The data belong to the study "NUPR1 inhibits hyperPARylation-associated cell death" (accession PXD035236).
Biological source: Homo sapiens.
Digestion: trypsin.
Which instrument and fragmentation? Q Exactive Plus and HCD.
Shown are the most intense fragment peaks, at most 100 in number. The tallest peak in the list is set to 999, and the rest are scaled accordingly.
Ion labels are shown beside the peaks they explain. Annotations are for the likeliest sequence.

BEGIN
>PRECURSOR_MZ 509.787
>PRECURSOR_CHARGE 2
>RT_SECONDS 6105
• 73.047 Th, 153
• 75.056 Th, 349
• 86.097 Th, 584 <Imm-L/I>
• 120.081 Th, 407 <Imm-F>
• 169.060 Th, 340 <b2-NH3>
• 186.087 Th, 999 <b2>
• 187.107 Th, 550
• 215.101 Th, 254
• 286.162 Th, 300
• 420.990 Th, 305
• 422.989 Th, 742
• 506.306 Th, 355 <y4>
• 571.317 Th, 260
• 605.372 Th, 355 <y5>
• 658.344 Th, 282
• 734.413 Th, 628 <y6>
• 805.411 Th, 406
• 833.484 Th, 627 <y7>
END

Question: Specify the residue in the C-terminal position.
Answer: Arginine, R.

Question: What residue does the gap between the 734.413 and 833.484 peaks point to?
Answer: Subtraction gives 99.071, which matches the residue mass of valine (V) (99.068).

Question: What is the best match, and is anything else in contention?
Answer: {"GQVEVFALR": "99%"}

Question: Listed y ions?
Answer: y4, y5, y6 and y7.

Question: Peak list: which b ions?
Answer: b2.

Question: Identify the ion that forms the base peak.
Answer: m/z: 186.087 | Ion: b2 | Description: the first 2 residues (GQ), charge 1+